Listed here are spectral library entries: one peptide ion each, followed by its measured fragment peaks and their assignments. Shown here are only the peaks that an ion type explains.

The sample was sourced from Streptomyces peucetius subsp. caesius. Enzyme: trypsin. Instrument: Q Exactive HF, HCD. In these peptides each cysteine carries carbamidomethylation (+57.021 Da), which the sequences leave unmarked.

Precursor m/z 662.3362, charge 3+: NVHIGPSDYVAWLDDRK
903.467: 1000 y7
351.176: 799 b3
159.092: 737 imm(W)
418.242: 676 y3
832.431: 617 y6
646.349: 593 y5
820.395: 548 b8
983.459: 528 b9
533.267: 468 y4
303.214: 454 y2
464.261: 434 b4
333.166: 320 b3-H2O
223.156: 237 HI-CO internal
775.378: 211 b14-H2O^2
171.113: 180 IG internal
258.123: 178 AW internal
251.151: 177 HI internal
143.118: 157 IG-CO internal
186.123: 156 a2
Reliability: very strong, 99%

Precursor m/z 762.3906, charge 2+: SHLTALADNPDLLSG
923.456: 1000 b9
1135.547: 867 b11
809.418: 724 b8
225.098: 656 b2
326.171: 598 PDL internal
623.356: 556 b6
338.180: 485 b3
694.387: 447 b7
510.269: 348 b5
110.072: 316 imm(H)
163.072: 293 y2
1248.611: 288 b12
Reliability: very strong, 99%